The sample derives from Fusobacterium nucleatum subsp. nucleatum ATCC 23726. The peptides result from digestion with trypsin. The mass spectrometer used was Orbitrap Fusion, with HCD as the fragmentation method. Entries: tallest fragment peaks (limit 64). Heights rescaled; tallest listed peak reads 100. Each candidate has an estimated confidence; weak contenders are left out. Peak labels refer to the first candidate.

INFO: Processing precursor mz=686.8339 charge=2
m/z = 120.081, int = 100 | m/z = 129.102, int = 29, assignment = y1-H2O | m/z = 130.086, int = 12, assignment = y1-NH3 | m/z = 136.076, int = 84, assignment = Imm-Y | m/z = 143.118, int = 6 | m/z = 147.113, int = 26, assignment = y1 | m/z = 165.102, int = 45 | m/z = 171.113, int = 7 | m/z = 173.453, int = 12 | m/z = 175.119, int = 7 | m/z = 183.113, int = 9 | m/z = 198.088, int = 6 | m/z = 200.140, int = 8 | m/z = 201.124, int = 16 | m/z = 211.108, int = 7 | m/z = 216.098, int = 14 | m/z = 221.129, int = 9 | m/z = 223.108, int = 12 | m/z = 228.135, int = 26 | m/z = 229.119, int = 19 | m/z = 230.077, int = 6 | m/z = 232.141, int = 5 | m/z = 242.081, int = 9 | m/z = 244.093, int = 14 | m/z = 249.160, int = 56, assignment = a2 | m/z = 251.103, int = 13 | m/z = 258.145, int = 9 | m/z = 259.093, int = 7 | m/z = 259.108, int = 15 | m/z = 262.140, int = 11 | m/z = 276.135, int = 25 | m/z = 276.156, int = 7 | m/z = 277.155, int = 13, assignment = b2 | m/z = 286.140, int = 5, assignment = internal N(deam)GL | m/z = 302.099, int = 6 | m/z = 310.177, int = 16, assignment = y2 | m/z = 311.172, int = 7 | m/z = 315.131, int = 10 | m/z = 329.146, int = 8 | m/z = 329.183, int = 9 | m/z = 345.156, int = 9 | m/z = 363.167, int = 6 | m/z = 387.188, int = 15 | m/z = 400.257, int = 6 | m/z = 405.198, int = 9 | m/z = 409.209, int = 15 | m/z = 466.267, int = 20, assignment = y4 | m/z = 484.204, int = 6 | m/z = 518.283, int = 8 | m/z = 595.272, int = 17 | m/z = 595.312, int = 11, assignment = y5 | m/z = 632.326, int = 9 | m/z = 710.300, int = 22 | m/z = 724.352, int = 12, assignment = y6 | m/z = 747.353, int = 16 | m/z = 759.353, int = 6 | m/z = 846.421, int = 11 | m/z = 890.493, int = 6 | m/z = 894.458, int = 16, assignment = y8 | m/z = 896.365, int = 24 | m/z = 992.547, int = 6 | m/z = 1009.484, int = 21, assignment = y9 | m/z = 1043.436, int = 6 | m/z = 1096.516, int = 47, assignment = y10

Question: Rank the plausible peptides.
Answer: IYSN(deam)GLEEGVYK
Confidence: almost certain
Also possible: -
Probably co-isolated: FQSYVDNIEEK (2+, m/z 686.32): b2 276.135, y2 276.156, b3 363.167, y3 405.198, y4 518.283, y5 632.326, y6 747.353, y7 846.421